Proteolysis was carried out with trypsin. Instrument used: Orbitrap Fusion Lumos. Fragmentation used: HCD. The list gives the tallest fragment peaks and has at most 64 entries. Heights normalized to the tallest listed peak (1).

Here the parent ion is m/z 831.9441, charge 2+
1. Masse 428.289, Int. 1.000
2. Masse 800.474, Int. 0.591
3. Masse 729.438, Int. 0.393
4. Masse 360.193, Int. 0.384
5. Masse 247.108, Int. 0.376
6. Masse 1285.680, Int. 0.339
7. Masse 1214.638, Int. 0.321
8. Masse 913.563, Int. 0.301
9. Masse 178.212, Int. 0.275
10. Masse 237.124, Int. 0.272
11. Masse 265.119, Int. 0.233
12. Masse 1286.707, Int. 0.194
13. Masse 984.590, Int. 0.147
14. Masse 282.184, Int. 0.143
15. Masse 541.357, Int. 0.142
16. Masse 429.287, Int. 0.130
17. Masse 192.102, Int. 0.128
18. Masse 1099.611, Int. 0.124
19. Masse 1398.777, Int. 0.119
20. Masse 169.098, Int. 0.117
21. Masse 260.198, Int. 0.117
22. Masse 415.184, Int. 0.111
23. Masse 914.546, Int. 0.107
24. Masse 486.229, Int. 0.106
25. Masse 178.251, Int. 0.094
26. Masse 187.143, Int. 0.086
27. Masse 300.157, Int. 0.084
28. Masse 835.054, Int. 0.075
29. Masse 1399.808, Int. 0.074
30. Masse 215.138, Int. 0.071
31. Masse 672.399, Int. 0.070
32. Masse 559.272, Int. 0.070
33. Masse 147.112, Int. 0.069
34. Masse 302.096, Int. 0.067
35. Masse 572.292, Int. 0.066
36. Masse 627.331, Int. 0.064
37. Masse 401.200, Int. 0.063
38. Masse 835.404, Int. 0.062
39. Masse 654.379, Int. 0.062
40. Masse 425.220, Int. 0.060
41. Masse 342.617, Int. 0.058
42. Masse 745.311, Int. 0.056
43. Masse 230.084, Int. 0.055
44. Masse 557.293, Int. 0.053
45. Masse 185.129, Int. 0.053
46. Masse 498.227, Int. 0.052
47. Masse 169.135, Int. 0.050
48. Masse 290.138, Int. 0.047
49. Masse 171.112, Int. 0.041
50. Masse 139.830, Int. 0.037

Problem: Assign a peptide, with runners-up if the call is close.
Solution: {"YTLADDALAGMLPALK": "99%"}

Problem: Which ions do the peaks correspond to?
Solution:
428.29 y4
800.47 y8
729.44 y7
360.19 b3-H2O
247.11 b2-H2O
1285.68 y13
1214.64 y12
913.56 y9
237.12 a2
265.12 b2
984.59 y10
282.18 LPA internal
1099.61 y11
1398.78 y14
169.10 PA internal
260.20 y2
415.18 LADD internal
187.14 TL-CO internal
300.16 LAD internal
215.14 TL internal
672.40 y6
147.11 y1
401.20 TLAD internal
185.13 LA internal